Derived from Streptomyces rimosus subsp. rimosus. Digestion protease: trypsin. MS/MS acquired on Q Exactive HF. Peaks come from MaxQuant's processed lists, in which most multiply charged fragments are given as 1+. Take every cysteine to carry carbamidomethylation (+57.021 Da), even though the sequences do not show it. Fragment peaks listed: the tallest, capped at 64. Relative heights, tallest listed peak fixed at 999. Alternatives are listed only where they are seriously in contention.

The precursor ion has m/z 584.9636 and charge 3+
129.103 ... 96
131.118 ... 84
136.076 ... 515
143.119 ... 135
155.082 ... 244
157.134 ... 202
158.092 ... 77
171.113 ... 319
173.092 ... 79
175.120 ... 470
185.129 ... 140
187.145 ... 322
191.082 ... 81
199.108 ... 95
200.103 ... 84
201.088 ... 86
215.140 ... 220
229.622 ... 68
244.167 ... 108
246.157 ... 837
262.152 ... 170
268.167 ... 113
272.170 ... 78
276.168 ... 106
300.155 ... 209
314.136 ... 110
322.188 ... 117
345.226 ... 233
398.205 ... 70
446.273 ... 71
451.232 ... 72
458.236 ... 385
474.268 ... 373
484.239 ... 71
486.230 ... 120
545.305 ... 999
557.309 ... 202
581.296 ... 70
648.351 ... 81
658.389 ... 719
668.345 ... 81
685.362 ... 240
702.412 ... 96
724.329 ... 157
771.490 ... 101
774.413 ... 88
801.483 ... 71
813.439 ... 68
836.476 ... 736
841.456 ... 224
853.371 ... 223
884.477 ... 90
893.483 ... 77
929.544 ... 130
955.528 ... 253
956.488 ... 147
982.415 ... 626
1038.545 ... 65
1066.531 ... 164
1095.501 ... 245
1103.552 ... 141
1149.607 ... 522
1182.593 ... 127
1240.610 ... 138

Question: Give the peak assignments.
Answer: 175.12 y1, 246.16 y2, 345.23 y3, 474.27 y4, 545.31 y5, 658.39 y6, 185.13 b2, 322.19 b3, 451.23 b4, 724.33 b7, 853.37 b8, 982.42 b9, 1095.50 b10, 158.09 y1-NH3, 157.13 a2, 143.12 VA-CO internal, 171.11 VA internal, 173.09 AE-CO internal, 201.09 AE internal, 300.16 AEV internal

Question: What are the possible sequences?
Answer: ALHEGTDEELLAEVAR
Chance of being right: 0.99